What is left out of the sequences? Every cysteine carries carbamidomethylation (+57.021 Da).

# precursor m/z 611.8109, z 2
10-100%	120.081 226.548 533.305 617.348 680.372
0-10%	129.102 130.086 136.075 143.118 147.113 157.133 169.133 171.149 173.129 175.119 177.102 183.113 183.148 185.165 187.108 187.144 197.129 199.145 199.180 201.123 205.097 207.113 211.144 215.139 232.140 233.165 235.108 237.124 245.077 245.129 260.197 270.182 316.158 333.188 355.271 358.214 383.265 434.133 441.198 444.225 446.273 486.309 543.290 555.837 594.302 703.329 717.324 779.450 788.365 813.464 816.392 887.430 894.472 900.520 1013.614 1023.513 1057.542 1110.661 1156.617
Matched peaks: 237.124: y2 +FA; 199.145: b2 +VV; 270.182: b3 +A; 383.265: b4 +L; 816.392: b8; 171.149: a2; 355.271: a4; 434.133: CTGD internal; 444.225: VALC internal; 120.081: Imm-F
Best match: VVALCTGDLGFA, probability 80%
Neutral mass: 1221.607 Da

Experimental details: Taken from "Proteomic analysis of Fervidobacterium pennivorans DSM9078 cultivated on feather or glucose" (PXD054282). The sample was prepared from Fervidobacterium pennivorans DSM 9078. Sample details: strain: DSM 9078; genome: CP003260. The digest was prepared with trypsin. Analysis was carried out on Orbitrap Exploris 480.